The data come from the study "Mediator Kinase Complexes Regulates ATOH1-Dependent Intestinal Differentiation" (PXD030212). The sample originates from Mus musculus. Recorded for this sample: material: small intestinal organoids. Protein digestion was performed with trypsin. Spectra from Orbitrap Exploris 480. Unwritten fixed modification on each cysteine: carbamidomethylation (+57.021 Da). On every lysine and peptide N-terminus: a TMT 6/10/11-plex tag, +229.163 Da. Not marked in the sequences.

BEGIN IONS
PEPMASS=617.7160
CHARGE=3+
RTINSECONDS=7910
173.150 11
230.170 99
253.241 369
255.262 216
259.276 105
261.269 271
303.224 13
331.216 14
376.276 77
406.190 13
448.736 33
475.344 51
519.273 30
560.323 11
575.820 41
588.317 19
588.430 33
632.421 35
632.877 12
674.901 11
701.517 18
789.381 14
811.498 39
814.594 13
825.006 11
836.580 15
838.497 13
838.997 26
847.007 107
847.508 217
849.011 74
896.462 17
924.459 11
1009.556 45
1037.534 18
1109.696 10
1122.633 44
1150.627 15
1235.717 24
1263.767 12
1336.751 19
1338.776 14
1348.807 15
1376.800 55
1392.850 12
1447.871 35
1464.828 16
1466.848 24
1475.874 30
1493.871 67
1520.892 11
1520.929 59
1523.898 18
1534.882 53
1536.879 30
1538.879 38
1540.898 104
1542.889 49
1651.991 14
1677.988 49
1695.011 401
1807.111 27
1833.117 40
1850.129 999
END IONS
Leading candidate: none found
Neutral mass: 1850.126 Da